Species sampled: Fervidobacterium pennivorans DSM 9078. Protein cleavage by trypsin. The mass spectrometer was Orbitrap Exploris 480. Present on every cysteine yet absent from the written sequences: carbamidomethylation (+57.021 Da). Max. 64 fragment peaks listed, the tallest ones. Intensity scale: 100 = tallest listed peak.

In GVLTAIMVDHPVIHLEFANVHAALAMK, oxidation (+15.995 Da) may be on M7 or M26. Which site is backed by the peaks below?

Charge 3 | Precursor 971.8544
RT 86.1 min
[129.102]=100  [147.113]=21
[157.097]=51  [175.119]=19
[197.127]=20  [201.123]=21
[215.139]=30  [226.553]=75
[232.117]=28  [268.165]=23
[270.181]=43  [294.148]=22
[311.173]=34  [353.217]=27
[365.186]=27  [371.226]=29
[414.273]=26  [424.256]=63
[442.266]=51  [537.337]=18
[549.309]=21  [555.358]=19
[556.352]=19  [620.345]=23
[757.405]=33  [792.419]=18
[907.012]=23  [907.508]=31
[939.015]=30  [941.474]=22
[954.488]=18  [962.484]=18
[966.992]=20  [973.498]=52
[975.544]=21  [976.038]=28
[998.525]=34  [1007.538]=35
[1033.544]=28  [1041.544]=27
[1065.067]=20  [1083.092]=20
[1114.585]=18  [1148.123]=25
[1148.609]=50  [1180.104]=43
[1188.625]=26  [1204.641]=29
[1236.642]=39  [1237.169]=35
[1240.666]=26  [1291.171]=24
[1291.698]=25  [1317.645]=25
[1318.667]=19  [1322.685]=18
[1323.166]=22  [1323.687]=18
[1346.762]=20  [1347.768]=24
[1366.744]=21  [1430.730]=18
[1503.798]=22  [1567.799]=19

Localization to M26 is in line with y7 at 757.405, y17^2 at 939.015 and y18^2 at 1007.538; localization to M7 is not. The site of modification is M26; the peptide is GVLTAIMVDHPVIHLEFANVHAALAM(ox)K.

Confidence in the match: near certain, 99%
Ions assigned: y1 (147.11) | y2 (294.15) | y3 (365.19) | y5 (549.31) | y6 (620.35) | y7 (757.41) | y10 (1041.54) | y11 (1188.63) | y12 (1317.65) | y13 (1430.73) | y14 (1567.80) | y17^2 (939.02) | y18^2 (1007.54) | y19^2 (1065.07) | y20^2 (1114.59) | y21^2 (1180.10) | y22^2 (1236.64) | y24^2 (1322.69) | b2 (157.10) | b3 (270.18) | b4 (371.23) | b5 (442.27) | b6 (555.36) | b13 (1346.76) | y13-CH4SO (1366.74) | y14-CH4SO (1503.80) | y17-CH4SO^2 (907.01) | y18-CH4SO^2 (975.54) | y18-H2O^2 (998.53) | y22-CH4SO^2 (1204.64) | b4-H2O (353.22) | b5-H2O (424.26) | b6-H2O (537.34) | a2 (129.10) | a5 (414.27) | PV internal (197.13) | LT internal (215.14) | y17-CH4SO^2+i (907.51) | y18-CH4SO^2+i (976.04) | b13+i (1347.77)